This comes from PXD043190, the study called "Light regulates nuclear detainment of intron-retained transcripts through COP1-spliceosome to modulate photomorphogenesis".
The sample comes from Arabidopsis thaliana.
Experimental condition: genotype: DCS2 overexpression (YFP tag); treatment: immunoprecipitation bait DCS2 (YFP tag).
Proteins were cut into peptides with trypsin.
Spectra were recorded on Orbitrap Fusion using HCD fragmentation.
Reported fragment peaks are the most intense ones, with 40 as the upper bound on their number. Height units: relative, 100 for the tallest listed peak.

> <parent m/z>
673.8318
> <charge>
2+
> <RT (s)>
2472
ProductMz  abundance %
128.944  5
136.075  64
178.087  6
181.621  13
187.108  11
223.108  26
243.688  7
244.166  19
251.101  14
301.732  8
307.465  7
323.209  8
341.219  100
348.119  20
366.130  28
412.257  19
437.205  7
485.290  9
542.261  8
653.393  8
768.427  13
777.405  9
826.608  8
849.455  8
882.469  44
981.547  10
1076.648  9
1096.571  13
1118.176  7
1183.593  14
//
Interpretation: YSDVNDLQAPPK
Match confidence: 0.99
Next best: none found
Modified residues: none
Molecular formula: C59H91N15O21
Theoretical neutral mass: 1345.6514 Da
Precursor mass error: -1.7 ppm
Bond coverage: 9 of 11
Specificity: one end was not made by the enzyme
Explained peaks: y2 (244.166); y3 (341.219); y4 (412.257); y6 (653.393); y7 (768.427); y8 (882.469); y9 (981.547); y10 (1096.571); y11 (1183.593); b2 (251.101); b3 (366.130); y3-H2O (323.209); b3-H2O (348.119); a2 (223.108); immonium Y (136.075)